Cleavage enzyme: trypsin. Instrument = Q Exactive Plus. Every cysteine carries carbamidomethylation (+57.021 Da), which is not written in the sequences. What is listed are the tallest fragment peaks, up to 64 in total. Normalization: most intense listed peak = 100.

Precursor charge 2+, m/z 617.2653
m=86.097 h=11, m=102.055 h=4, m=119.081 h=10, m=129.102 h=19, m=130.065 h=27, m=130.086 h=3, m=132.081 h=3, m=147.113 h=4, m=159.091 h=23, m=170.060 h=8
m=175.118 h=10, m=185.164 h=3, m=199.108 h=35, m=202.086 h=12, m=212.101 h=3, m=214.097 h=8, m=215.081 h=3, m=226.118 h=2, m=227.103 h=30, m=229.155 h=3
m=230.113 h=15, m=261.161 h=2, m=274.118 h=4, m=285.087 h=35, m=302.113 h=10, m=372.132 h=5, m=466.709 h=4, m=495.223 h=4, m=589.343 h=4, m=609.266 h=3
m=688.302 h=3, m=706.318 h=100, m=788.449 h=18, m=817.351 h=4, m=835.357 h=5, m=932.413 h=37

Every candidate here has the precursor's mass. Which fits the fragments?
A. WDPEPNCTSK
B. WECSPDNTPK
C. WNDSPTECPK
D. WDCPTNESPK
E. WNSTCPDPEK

A, sequence WDPEPNCTSK.

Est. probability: 99%
Matched peaks:
102.055 → imm. E
129.102 → y1-H2O
130.086 → y1-NH3
147.113 → y1
159.091 → imm. W
199.108 → internal-PE-CO
212.101 → internal-PN
227.103 → internal-PE
274.118 → a2
302.113 → b2
372.132 → internal-PNC
466.709 → y8 2+
495.223 → y4
609.266 → y5
688.302 → y6-H2O
706.318 → y6
817.351 → y7-H2O
835.357 → y7
932.413 → y8